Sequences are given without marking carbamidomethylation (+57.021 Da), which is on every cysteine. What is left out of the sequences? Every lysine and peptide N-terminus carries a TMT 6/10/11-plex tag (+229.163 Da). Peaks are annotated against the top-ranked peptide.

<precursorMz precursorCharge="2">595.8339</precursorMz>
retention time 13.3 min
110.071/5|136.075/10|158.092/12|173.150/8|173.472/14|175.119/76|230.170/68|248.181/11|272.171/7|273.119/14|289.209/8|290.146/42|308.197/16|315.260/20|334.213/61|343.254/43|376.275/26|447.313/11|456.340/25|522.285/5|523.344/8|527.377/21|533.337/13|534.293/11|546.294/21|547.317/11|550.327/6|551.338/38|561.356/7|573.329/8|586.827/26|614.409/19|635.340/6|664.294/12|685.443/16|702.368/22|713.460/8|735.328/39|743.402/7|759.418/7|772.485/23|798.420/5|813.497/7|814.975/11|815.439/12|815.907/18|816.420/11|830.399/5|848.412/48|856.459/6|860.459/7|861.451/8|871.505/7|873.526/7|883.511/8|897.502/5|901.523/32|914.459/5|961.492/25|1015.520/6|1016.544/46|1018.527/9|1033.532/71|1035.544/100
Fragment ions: 175.119 y(1) +R; 290.146 y(2) +D; 664.294 y(6); 735.328 y(7) +A; 848.412 y(8) +I; 343.254 b(1) +L; 456.340 b(2) +I; 527.377 b(3) +A; 614.409 b(4) +S; 685.443 b(5) +A; 772.485 b(6) +S; 901.523 b(7) +E; 1016.544 b(8) +D; 158.092 y(1)-NH3; 273.119 y(2)-NH3; 830.399 y(8)-H2O; 883.511 b(7)-H2O; 315.260 a(1); 873.526 a(7); 586.827 precursor-H2O^2+; 230.170 whole tag
Shortlist:
#1 LIASASEDR - almost certain
Modified residues: only the fixed ones
Matched intensity: 47%
Bond coverage: 8 of 8
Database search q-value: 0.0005
From protein: Nephrocystin 3-like N-terminal domain-containing protein (CHLRE_04g222000v5, A0A2K3DUD7)
Position in protein: 1792-1800
Precursor neutral mass: 1189.653 Da

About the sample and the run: The sample is from Chlamydomonas reinhardtii. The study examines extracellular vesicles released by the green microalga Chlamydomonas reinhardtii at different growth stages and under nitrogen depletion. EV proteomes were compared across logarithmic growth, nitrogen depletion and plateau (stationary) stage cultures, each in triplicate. Conditions of this sample: material: extracellular vesicles from culture medium. Digestion protease: trypsin. Recorded with HCD fragmentation (instrument: Orbitrap Fusion).